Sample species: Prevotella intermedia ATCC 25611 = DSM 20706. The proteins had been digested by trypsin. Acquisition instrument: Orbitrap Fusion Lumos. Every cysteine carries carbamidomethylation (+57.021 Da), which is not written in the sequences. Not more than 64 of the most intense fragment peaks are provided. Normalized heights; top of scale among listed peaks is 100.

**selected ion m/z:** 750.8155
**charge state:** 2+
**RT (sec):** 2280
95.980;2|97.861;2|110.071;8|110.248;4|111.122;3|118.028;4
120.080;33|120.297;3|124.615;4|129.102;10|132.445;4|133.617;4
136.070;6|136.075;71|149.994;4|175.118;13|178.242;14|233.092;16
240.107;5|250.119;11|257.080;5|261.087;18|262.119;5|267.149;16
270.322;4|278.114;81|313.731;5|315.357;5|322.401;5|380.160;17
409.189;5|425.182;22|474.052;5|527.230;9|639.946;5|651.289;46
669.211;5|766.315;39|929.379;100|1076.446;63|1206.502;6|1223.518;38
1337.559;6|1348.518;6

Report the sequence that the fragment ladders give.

From precursor m/z 750.8155 and charge 2+, the neutral mass comes to 1499.616 Da.

y ladder, starting at 19.018 for water plus a proton, read from the C-terminus:
y1 175.118: +156.100 = R
y(n) 651.289: +476.171 = residues left unassigned
y(n) 766.315: +115.026 = D
y(n) 929.379: +163.064 = Y
y(n) 1076.446: +147.067 = F
y(n) 1223.518: +147.072 = F
y(n) 1337.559: +114.041 = N
What remains between the final y ion and the whole peptide (MH+)? 163.06 = Y

b ladder, read from the N-terminal end, beginning with a proton (1.007):
b2 278.114: +277.107 = a gap that could be N + Y
b3 425.182: +147.068 = F

The steps fix YNFFYD[gap 476.171]R, where a mass stands for residues that they leave open.

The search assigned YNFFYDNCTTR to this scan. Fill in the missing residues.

Gap 476.171 -> NC[Carbamidomethyl]TT (476.169)
Whole peptide: calculated 1499.614 Da, measured 1499.616.

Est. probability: 99%
Fragment annotation: {"175.12": "y1", "651.29": "y5", "766.32": "y6", "929.38": "y7", "1076.45": "y8", "1223.52": "y9", "1337.56": "y10", "278.11": "b2", "425.18": "b3", "261.09": "b2-17", "250.12": "a2", "262.12": "int(NF)", "409.19": "int(NFF)", "120.08": "F immonium", "136.08": "Y immonium"}